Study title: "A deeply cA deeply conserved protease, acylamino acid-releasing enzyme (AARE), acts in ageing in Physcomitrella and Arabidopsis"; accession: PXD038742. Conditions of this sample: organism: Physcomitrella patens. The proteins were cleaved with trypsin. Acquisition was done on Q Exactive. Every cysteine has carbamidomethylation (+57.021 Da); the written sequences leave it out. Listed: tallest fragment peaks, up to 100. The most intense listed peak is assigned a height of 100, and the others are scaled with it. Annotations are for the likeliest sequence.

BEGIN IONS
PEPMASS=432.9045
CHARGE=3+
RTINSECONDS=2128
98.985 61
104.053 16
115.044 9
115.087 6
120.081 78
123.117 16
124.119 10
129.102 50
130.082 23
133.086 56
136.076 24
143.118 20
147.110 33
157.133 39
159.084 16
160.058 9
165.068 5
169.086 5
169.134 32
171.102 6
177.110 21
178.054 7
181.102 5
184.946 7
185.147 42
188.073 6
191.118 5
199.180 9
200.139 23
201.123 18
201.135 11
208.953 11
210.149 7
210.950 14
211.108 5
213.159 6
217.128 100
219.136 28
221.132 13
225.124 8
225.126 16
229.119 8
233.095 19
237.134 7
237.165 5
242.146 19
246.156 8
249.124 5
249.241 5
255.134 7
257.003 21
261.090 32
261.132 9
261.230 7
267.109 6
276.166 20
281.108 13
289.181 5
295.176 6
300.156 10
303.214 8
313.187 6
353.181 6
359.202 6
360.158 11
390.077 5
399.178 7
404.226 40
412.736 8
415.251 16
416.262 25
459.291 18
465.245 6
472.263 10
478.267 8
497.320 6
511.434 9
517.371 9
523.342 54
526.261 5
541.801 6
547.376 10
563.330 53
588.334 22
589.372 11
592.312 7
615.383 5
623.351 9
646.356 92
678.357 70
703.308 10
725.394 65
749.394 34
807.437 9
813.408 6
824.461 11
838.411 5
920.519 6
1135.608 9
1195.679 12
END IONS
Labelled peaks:
y1 +K	147.11
y4 +LQA	459.29
y5 +E	588.33
y6 +H	725.39
y7 +V	824.46
y7++	412.74
y10++ +MEV	592.31
b7	838.41
y1-H2O	129.10
y2-H2O	200.14
y2-NH3	201.12
y7-NH3	807.44
y7-NH3++	404.23
imm. M	104.05
Peptide call: IMEVVHELQAK
Confidence: 0.90
Molecular formula: C57H97N15O17S
Monoisotopic mass: 1295.6908 Da
Precursor mass error: +0.7 ppm
Intensity explained: 18%
From protein: Uncharacterized protein (LOC112277571, A0A2K1IDW9)
Location: 156-166
Neutral mass: 1295.692 Da
Order taken from the database: M2-V4, L8-A10